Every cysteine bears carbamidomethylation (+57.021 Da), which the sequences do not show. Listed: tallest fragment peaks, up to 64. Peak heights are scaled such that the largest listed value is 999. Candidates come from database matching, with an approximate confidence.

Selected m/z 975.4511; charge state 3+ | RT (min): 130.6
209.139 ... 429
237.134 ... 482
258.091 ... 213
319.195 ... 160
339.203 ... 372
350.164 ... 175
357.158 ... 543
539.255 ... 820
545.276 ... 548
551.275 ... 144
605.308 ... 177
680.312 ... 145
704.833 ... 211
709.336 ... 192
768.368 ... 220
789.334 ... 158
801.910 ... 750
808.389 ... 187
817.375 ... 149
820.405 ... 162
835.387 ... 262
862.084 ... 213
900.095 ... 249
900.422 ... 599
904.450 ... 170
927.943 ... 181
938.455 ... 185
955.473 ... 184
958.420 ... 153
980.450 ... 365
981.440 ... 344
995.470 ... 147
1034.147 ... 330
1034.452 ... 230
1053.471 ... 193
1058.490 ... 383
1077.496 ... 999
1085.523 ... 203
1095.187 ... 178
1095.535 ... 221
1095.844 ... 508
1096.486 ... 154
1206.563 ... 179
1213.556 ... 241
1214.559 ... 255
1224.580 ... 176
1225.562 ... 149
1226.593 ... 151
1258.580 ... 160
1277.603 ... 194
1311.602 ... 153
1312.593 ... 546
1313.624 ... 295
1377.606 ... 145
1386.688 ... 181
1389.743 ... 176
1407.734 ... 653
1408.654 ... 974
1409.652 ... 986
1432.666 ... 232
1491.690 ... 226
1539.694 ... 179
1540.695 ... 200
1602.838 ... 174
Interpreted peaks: y_5 605.308, y_6 +Y 768.368, y_8 +PD 980.450, y_9 +P 1077.496, y_9++ 539.255, y_10 +F 1224.580, y_11 +S 1311.602, y_12 +P 1408.654, y_12++ 704.833, y_13 +M 1539.694, b_8 835.387, y_10-H2O 1206.563, b_8-H2O 817.375, internal-PLQ 339.203, internal-QMP 357.158, y_12 iso1 1409.652, y_13 iso1 1540.695
ID: YLGDASVEPDPLQMPSFPPDYGFPER (high)
Modified residues: none
Molecular formula: C134H190N30O42S
Intensity explained: 36%
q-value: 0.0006
Protein match: NADH dehydrogenase [ubiquinone] 1 beta subcomplex subunit 7 (Ndufb7, G3HD23)
Organism: Cricetulus griseus
Observed mass: 2923.331 Da
Residues whose order the peaks leave open: Y1-E8, P9-Q13, P19-D20, G22-R26

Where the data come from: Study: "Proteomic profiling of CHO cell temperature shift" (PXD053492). The sample originates from Cricetulus griseus. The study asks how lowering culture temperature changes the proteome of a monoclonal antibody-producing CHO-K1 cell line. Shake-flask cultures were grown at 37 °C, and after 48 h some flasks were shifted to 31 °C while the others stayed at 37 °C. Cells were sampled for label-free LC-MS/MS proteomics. Recorded for this sample: strain: CHO-K1 (monoclonal antibody producing); material: cells; medium: SFM-II; treatment: temperature shift to 31 °C. Digestion was done with trypsin. Spectra were recorded on Orbitrap Eclipse using HCD fragmentation.